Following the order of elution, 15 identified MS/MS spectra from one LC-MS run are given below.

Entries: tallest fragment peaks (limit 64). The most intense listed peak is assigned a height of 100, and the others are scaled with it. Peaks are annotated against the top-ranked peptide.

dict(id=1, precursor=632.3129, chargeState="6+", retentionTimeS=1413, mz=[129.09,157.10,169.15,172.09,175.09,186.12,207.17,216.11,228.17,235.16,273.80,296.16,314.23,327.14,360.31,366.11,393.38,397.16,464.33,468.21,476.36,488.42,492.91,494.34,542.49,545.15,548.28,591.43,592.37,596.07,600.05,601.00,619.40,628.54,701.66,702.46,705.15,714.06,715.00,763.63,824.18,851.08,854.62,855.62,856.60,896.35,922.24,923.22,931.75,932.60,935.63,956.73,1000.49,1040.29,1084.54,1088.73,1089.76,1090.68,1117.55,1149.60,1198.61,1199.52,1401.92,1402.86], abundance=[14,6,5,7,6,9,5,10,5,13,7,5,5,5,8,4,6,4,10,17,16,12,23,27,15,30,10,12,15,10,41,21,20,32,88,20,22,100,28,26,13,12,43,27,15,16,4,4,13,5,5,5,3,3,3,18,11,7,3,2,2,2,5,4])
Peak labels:
- y1-H2O, 157.10
- y1, 175.09
- b4-H2O, 397.16
- b9²⁺, 464.33
- b10²⁺, 492.91
- b11²⁺, 542.49
- y9²⁺ or y4, 545.15
- b12²⁺ or b19³⁺, 600.05
- b6, 619.40
- b13²⁺, 628.54
- y12²⁺, 701.66
- b15²⁺, 714.06
- b16²⁺, 763.63
- y15²⁺, 824.18
- y7, 854.62
- y7 13C, 855.62
- y17²⁺ or y27-H2O³⁺, 896.35
- y18²⁺, 931.75
- y9, 1088.73
- y9 13C, 1089.76
- b12, 1198.61
- y12, 1401.92
- y12 13C, 1402.86
Leading candidate: NRGSGFGHNGVDGNGVGQSQAGSGSTPSEPHPVLEKLR with an M+2 precursor
Assignment confidence: 85%

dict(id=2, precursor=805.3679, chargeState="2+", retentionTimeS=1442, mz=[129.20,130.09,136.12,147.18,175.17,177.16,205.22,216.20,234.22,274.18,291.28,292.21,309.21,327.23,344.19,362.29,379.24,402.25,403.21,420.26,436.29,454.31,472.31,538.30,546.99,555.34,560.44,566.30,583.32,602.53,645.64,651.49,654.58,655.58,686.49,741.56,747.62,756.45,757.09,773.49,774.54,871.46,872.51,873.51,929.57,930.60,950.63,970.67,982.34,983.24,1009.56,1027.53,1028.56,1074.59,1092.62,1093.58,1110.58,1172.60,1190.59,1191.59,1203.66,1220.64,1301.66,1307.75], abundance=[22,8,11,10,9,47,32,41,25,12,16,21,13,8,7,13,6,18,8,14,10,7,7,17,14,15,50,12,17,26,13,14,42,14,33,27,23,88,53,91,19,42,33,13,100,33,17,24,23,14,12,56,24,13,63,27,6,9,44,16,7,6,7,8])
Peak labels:
- y1-H2O, 129.20
- Y immonium, 136.12
- y1, 147.18
- a2, 177.16
- b2, 205.22
- y2-H2O, 216.20
- y2, 234.22
- b3-H2O, 274.18
- b3, 292.21
- y3, 362.29
- b4-H2O, 402.25
- b4, 420.26
- y8²⁺, 436.29
- y11-H3PO4²⁺, 546.99
- a5, 555.34
- y5, 560.44
- b5-NH3, 566.30
- b5, 583.32
- y13-H3PO4²⁺, 654.58
- y7-H3PO4, 686.49
- p-H3PO4²⁺, 756.45
- y8-H3PO4, 773.49
- y8-H3PO4 13C, 774.54
- y8, 871.46
- y10-H3PO4, 929.57
- y10-H3PO4 13C, 930.60
- y9, 970.67
- y10-H2O, 1009.56
- y10, 1027.53
- y10 13C, 1028.56
- y11-H3PO4, 1092.62
- y11-H3PO4 13C, 1093.58
- y11-H2O, 1172.60
- y11, 1190.59
- y11 13C, 1191.59
- y12-H3PO4, 1220.64
- y12-NH3, 1301.66
- y13-H3PO4, 1307.75
Leading candidate: GFSQYGVSGS(+79.97)PTKSK
Assignment confidence: 90%
Alternative assignments: GFSQYGVS(+79.97)GSPTKSK (confidence 5%)
The doubt is over which residue is modified.

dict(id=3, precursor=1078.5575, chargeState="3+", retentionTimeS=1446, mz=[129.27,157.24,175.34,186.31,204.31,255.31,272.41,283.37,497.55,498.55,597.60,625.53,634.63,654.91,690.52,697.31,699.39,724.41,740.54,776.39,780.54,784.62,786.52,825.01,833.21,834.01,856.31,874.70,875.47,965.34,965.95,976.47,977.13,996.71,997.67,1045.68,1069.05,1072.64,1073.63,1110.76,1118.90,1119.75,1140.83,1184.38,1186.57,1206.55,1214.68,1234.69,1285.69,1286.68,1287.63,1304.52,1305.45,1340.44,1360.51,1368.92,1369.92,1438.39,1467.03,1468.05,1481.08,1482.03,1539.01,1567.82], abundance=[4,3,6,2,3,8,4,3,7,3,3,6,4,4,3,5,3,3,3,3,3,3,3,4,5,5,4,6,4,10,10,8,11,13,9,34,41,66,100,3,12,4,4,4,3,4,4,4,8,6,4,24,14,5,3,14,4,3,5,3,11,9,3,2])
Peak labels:
- y1, 175.34
- y3²⁺, 186.31
- y2-NH3, 255.31
- y2, 272.41
- b5, 497.55
- b5 13C, 498.55
- b6, 625.53
- y7, 699.39
- y8-H2O, 780.54
- y20-H2O²⁺, 965.34
- y10, 996.71
- y10 13C, 997.67
- b24²⁺, 1118.90
- b13, 1214.68
- b14, 1285.69
- b14 13C, 1286.68
- y28²⁺, 1304.52
- y15 or b32²⁺, 1481.08
Leading candidate: SPGVRQPGSSSSSAPGQPSTGVARPTVSSGPVPR with an M+2 precursor
Assignment confidence: 90%

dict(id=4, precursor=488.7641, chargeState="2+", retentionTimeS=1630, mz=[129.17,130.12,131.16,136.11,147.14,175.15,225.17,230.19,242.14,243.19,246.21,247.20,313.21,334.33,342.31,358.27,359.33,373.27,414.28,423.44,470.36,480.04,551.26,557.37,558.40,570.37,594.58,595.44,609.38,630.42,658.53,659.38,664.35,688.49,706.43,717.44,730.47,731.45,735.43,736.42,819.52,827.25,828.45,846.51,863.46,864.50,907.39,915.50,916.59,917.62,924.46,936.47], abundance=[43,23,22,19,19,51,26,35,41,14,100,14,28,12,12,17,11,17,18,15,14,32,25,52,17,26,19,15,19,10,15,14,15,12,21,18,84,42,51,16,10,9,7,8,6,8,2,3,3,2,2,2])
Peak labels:
- y1, 175.15
- b2-NH3, 225.17
- b2, 242.14
- y2, 246.21
- b3, 313.21
- p-H2O²⁺, 480.04
- y4, 551.26
- y5, 664.35
- y6, 735.43
- y6 13C, 736.42
- y7, 863.46
Leading candidate: LQAISW(+31.99)AR
Assignment confidence: 85%

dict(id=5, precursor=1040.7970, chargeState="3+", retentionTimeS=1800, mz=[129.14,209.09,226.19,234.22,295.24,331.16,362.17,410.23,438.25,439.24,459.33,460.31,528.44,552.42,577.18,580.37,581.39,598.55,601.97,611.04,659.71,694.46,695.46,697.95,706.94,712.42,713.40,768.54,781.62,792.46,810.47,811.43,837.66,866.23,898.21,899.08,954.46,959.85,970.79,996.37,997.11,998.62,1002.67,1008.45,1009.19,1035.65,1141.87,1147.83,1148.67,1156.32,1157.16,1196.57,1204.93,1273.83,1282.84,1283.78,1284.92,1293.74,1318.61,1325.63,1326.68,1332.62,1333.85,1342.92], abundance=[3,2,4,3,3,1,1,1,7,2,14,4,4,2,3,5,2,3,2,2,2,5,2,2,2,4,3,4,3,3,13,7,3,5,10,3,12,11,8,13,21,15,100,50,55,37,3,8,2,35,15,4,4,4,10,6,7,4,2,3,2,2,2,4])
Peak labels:
- y1-H2O, 129.14
- y2, 234.22
- b4, 438.25
- b4 13C, 439.24
- y4, 459.33
- y4 13C, 460.31
- y5-H3PO4, 528.44
- b5, 552.42
- y11-H3PO4²⁺, 611.04
- b13-H2O²⁺, 697.95
- b13²⁺, 706.94
- y7-H3PO4, 712.42
- b7, 768.54
- y13²⁺, 781.62
- y7-H2O, 792.46
- y7, 810.47
- y15²⁺, 898.21
- b9, 954.46
- b26-H3PO4³⁺, 959.85
- b17²⁺, 970.79
- p-H3PO4³⁺, 1008.45
- b20²⁺, 1156.32
- b11, 1196.57
- b23-H3PO4²⁺, 1282.84
- y11, 1318.61
- b12, 1325.63
- b12 13C, 1326.68
Leading candidate: KTAHNSEADLEESFNEHELEPSS(+79.97)PKSK
Assignment confidence: 90%
Alternative assignments: KTAHNSEADLEESFNEHELEPS(+79.97)SPKSK (confidence 10%)
The doubt is over which residue is modified.

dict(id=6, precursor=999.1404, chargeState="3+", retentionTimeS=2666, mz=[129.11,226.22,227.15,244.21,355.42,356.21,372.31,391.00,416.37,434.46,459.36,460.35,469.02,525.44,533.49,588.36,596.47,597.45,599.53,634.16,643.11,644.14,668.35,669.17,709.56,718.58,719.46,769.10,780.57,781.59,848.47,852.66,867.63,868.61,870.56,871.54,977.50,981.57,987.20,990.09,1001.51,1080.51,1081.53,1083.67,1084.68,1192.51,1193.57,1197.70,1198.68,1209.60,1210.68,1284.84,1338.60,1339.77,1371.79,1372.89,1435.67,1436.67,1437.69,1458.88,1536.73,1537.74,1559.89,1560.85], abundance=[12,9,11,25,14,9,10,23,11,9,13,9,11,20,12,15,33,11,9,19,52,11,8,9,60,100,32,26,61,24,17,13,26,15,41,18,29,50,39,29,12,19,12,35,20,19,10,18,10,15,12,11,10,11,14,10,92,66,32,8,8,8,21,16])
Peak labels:
- a1 or y1-H2O, 129.11
- y2-H2O, 226.22
- y2-NH3, 227.15
- y2, 244.21
- b7²⁺, 355.42
- y3, 372.31
- b8²⁺, 391.00
- b9²⁺, 434.46
- b5, 525.44
- y5, 588.36
- b6, 596.47
- b6 13C, 597.45
- b12²⁺, 599.53
- b13²⁺, 643.11
- b7, 709.56
- y12²⁺, 718.58
- y6, 719.46
- y13²⁺, 769.10
- b8 or b16²⁺, 780.57
- y7, 848.47
- b9, 867.63
- b9 13C, 868.61
- y8, 977.50
- y9, 1080.51
- y9 13C, 1081.53
- b11, 1083.67
- b11 13C, 1084.68
- y10-NH3, 1192.51
- y10-NH3 13C, 1193.57
- b12, 1197.70
- b12 13C, 1198.68
- y10, 1209.60
- y10 13C, 1210.68
- b13, 1284.84
- y11, 1338.60
- b14, 1371.79
- b14 13C, 1372.89
- y12, 1435.67
- y12 13C, 1436.67
- b15, 1458.88
- y13, 1536.73
- y13 13C, 1537.74
- b16, 1559.89
- b16 13C, 1560.85
Leading candidate: RLAALALASSENSSSTPEECEEMSEKPK with an M+1 precursor
Assignment confidence: 99%

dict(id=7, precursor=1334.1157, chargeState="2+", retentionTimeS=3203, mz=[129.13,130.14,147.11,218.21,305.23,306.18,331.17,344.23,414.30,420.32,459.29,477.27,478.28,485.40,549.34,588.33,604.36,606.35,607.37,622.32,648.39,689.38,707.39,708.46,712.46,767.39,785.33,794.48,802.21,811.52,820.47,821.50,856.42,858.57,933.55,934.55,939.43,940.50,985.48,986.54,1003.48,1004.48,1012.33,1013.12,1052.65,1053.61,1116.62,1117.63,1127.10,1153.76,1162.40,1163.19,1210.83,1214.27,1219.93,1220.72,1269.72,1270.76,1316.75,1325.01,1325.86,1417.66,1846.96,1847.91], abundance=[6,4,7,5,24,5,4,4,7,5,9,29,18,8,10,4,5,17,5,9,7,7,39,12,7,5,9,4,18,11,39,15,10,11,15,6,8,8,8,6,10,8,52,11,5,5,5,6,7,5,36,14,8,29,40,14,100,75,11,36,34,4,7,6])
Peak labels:
- y1-H2O, 129.13
- y1, 147.11
- y2, 218.21
- y3, 305.23
- b3, 344.23
- y4, 420.32
- y5-H2O, 459.29
- y5, 477.27
- y6-H2O, 588.33
- y6, 606.35
- y6 13C, 607.37
- y7-H2O, 689.38
- y7, 707.39
- y7 13C, 708.46
- y8, 820.47
- y8 13C, 821.50
- b17-H2O²⁺, 858.57
- y9, 933.55
- y9 13C, 934.55
- b10, 985.48
- b10 13C, 986.54
- y20²⁺, 1012.33
- y22-H2O²⁺, 1117.63
- y23²⁺, 1162.40
- y24²⁺, 1219.93
- p-H2O²⁺, 1325.01
- b18, 1846.96
- b18 13C, 1847.91
Leading candidate: LDDANDAGGRNSTECTLILTEGDSAK with an M+1 precursor
Assignment confidence: 90%
Alternative assignments: LDDANDAGGRN(+0.98)STECTLILTEGDSAK (confidence 5%)
The 1 Da shift has two readings: isotope or deamidation.

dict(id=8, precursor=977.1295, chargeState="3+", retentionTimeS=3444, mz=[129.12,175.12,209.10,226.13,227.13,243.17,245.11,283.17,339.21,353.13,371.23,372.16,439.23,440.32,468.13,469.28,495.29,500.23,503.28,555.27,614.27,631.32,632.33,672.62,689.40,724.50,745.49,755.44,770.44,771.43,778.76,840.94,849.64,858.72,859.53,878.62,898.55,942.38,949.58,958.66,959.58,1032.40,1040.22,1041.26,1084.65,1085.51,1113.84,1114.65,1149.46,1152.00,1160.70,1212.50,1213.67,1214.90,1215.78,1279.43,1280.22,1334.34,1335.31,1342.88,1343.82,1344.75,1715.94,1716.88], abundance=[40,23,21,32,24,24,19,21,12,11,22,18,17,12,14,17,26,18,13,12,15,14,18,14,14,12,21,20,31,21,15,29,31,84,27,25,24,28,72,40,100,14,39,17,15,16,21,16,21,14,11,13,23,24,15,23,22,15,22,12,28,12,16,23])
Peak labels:
- y1-H2O, 129.12
- b2-NH3, 226.13
- b2, 243.17
- b3, 371.23
- y4, 495.29
- b4, 500.23
- b5-NH3, 614.27
- b5, 631.32
- y12²⁺, 745.49
- y7, 770.44
- y14²⁺, 858.72
- y8, 898.55
- y16-H2O²⁺, 949.58
- y16²⁺, 958.66
- y17²⁺, 1040.22
- y9, 1084.65
- y18²⁺, 1113.84
- y19²⁺, 1149.46
- b10, 1212.50
- y10, 1213.67
- y20²⁺, 1214.90
- y21²⁺, 1279.43
- y22-H2O²⁺, 1334.34
- y14, 1715.94
Leading candidate: NKQEMAFYSLPEFEEWKSSTPNHK with an M+2 precursor
Assignment confidence: 99%

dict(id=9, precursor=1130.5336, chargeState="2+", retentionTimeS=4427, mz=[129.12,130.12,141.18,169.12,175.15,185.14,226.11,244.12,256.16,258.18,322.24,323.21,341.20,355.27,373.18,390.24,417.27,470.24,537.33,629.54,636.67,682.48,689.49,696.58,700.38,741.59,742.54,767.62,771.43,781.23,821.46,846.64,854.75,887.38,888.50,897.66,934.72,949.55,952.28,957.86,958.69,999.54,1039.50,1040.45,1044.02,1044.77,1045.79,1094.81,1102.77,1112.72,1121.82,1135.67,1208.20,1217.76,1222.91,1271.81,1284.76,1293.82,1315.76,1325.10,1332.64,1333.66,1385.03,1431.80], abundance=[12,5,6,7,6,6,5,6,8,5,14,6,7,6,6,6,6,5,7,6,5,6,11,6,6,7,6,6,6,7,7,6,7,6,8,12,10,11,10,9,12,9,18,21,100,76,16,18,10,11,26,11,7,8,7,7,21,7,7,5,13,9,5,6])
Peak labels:
- y1-H2O, 129.12
- a2, 141.18
- b2, 169.12
- b3, 256.16
- y2-H2O, 258.18
- a4, 341.20
- y3-NH3, 373.18
- y3, 390.24
- b5, 470.24
- y4, 537.33
- y5, 700.38
- y6, 771.43
- b10-NH3, 1039.50
- y18²⁺, 1094.81
- y10 or b12, 1332.64
- y11, 1431.80
Leading candidate: APSLTNDEVEEFRAYFNEK with an M+1 precursor
Assignment confidence: 99%

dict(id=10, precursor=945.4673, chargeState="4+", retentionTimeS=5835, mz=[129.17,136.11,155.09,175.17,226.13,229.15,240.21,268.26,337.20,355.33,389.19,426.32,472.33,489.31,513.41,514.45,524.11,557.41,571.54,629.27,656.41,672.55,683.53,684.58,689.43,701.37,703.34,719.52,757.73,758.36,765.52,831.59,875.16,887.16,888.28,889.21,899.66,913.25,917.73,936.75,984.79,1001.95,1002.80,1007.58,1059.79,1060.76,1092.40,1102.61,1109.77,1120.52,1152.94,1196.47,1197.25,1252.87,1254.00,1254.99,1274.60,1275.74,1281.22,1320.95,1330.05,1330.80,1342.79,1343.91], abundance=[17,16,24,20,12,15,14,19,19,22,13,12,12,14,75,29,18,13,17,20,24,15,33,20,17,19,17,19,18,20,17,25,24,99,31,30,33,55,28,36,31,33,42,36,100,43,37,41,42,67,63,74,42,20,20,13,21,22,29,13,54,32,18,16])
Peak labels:
- y1, 175.17
- b4-H2O, 355.33
- b5-H2O, 426.32
- y4, 513.41
- y4 13C, 514.45
- b7, 629.27
- y6, 683.53
- y25³⁺, 887.16
- y8, 899.66
- b21²⁺ or y18²⁺, 1001.95
- b11, 1007.58
- y19²⁺, 1059.79
- b12-H2O, 1102.61
- b12, 1120.52
- y21²⁺, 1152.94
- y22²⁺, 1196.47
- y23²⁺, 1252.87
- b14, 1274.60
- y24²⁺, 1281.22
- y25-H2O²⁺, 1320.95
- y25²⁺, 1330.05
- y12, 1342.79
- y12 13C, 1343.91
Leading candidate: LGTTAGQMCSGLPGLSSVDINNFGDSINESEGIPLKR with an M+1 precursor
Assignment confidence: 90%

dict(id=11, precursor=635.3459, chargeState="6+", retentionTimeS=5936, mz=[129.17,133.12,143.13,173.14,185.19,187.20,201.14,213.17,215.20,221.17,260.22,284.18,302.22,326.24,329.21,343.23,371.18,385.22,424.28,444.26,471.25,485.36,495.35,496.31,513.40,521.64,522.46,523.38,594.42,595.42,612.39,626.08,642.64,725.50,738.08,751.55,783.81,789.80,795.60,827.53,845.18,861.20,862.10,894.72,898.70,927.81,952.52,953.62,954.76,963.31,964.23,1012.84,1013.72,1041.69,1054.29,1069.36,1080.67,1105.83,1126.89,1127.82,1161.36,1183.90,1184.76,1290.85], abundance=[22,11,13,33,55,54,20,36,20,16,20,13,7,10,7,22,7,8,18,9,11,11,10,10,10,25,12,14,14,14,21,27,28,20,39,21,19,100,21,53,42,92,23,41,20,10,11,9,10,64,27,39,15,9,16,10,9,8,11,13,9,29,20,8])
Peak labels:
- y1-H2O, 129.17
- a2, 185.19
- b2, 213.17
- y2, 260.22
- b3, 326.24
- b6-H2O, 594.42
- b6, 612.39
- b7, 725.50
- y12²⁺, 738.08
- y19³⁺, 751.55
- y20³⁺, 789.80
- y13²⁺, 795.60
- y21³⁺, 827.53
- y14²⁺, 845.18
- y22³⁺, 861.20
- y15²⁺, 894.72
- y23³⁺, 898.70
- y24³⁺, 927.81
- y7, 952.52
- y16²⁺, 963.31
- y17²⁺, 1012.84
- y18²⁺, 1069.36
- y8, 1080.67
- y19²⁺, 1126.89
- y20²⁺, 1183.90
- y22²⁺, 1290.85
Leading candidate: IVLATNIAETSITINDIVHVVDSGLHKEERYDLK with an M+1 precursor
Assignment confidence: 98%

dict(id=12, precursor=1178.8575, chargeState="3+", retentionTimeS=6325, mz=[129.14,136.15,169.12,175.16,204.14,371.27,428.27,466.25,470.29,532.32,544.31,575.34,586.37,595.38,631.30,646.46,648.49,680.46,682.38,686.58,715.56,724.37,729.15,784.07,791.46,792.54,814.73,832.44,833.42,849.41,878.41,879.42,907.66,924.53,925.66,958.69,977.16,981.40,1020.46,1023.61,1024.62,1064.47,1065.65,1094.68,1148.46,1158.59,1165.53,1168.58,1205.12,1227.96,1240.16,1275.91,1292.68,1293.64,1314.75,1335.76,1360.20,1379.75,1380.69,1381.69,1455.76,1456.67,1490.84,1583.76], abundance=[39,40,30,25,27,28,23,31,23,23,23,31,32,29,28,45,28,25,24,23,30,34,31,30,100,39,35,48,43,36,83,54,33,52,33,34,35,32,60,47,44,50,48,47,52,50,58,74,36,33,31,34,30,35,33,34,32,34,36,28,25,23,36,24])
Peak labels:
- y1-H2O, 129.14
- Y immonium, 136.15
- y2, 204.14
- b4, 428.27
- y4, 466.25
- b5, 575.34
- y5, 595.38
- b6, 646.46
- y7, 791.46
- y7 13C, 792.54
- b7, 832.44
- y8, 878.41
- y8 13C, 879.42
- b9 or b19²⁺, 1020.46
- y9, 1064.47
- b12, 1292.68
- y12, 1379.75
- y12 13C, 1380.69
- b13, 1455.76
- b13 13C, 1456.67
- b14, 1583.76
Leading candidate: DGRVFAWGMGTNYQLGTGQDEDAWSPVEMMGK with an M+1 precursor
Assignment confidence: 85%

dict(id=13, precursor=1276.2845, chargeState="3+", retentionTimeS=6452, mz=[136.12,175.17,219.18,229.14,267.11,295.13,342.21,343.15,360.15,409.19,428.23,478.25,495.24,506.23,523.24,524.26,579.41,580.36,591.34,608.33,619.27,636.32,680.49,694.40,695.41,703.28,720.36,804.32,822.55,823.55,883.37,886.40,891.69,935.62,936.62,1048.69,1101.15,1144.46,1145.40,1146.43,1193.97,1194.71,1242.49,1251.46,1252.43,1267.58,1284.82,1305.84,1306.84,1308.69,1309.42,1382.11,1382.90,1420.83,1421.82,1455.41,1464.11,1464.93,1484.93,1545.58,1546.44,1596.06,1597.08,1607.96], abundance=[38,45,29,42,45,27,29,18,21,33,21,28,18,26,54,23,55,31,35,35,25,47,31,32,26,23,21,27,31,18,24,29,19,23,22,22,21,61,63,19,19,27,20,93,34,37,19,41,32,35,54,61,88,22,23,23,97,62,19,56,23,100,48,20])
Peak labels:
- Y immonium, 136.12
- y1, 175.17
- a2, 267.11
- b2, 295.13
- b3, 409.19
- a4, 495.24
- b4-NH3, 506.23
- b4, 523.24
- b4 13C, 524.26
- y4, 579.41
- b5-NH3, 619.27
- b5, 636.32
- y5, 694.40
- b6-NH3 or b11²⁺, 720.36
- y6, 822.55
- y6 13C, 823.55
- b7-NH3, 883.37
- y7, 935.62
- y8, 1048.69
- y18²⁺ or b18-H2O²⁺, 1101.15
- y19²⁺ or b19-H2O²⁺, 1144.46
- y20²⁺ or b20-H2O²⁺, 1193.97
- y21²⁺, 1251.46
- y22²⁺, 1308.69
- y23²⁺, 1382.11
- y11, 1421.82
- y24²⁺, 1464.11
- y25²⁺, 1545.58
- y26²⁺, 1596.06
- y13, 1607.96
Leading candidate: YMNNITYYFDNVSSTELYSVDQ(+0.98)ELLKDYIKR with an M+1 precursor
Assignment confidence: 90%

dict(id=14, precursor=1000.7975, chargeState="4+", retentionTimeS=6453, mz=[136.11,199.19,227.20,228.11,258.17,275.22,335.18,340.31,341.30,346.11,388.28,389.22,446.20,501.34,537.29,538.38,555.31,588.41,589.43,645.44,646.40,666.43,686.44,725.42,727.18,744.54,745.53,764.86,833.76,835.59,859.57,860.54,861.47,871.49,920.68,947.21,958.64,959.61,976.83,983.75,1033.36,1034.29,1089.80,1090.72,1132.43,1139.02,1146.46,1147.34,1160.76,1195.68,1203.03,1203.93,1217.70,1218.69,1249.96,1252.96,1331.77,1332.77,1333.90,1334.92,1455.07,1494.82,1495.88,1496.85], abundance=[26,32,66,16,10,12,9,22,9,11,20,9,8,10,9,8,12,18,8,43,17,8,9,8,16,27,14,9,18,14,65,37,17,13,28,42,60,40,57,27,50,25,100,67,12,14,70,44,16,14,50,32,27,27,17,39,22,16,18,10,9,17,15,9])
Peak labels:
- Y immonium, 136.11
- a2, 199.19
- b2, 227.20
- y2-NH3, 258.17
- y2, 275.22
- b3, 340.31
- y3, 388.28
- y4, 501.34
- b5, 538.38
- y5, 588.41
- y5 13C, 589.43
- y6, 645.44
- y6 13C, 646.40
- y13²⁺, 666.43
- y7, 744.54
- y7 13C, 745.53
- b8, 835.59
- y8, 859.57
- y8 13C, 860.54
- y9, 958.64
- y9 13C, 959.61
- b20²⁺, 1089.80
- b21²⁺, 1146.46
- y11, 1160.76
- b22²⁺, 1203.03
- y12, 1217.70
- y13, 1331.77
- y13 13C, 1332.77
- b24²⁺, 1333.90
- b27²⁺, 1455.07
- y14, 1494.82
- y14 13C, 1495.88
Leading candidate: LLLPTPTVKQESKDVEENVGLIVYNGAMVDVGSLLQK with an M+3 precursor
Assignment confidence: 95%

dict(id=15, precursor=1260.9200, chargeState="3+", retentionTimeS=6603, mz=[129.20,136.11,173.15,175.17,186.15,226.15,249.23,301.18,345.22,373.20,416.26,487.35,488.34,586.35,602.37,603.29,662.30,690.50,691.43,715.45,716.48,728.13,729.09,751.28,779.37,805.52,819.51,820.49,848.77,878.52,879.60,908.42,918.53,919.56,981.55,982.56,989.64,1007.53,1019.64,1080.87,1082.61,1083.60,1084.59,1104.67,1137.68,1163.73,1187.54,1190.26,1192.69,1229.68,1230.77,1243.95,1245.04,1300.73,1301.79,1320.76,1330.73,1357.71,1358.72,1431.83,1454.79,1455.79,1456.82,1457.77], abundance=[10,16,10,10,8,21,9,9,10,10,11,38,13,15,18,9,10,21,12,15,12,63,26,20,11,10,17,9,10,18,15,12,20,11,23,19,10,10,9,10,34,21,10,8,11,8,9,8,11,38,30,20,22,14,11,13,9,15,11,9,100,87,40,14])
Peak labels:
- Y immonium, 136.11
- y1, 175.17
- a2, 249.23
- y4, 416.26
- y5, 487.35
- y5 13C, 488.34
- y6, 602.37
- y6 13C, 603.29
- b6, 690.50
- b6 13C, 691.43
- y7, 715.45
- y14²⁺, 728.13
- b7, 819.51
- b7 13C, 820.49
- y8, 878.52
- b8, 918.53
- b8 13C, 919.56
- y9, 981.55
- b9, 1019.64
- y10, 1082.61
- y10 13C, 1083.60
- b21²⁺, 1163.73
- y11, 1229.68
- y12, 1300.73
- y12 13C, 1301.79
- b12, 1320.76
- y13, 1357.71
- y13 13C, 1358.72
- y27²⁺, 1431.83
- y14, 1454.79
- y14 13C, 1455.79
Leading candidate: IYEGQVEVTGDEYNVESIDGQPGAFTCYLDAGLAR with an M+1 precursor
Assignment confidence: 98%

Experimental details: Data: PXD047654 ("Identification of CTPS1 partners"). Source organism: Homo sapiens. Sample details: strain: HEK293T; material: cells; extract: GFP-Trap immunoprecipitate, on-bead tryptic digest. Digestion of the proteins employed trypsin. Spectra were acquired by HCD fragmentation; the instrument was Orbitrap Fusion. Fragments were measured at unit resolution, so match them within 0.5 m/z.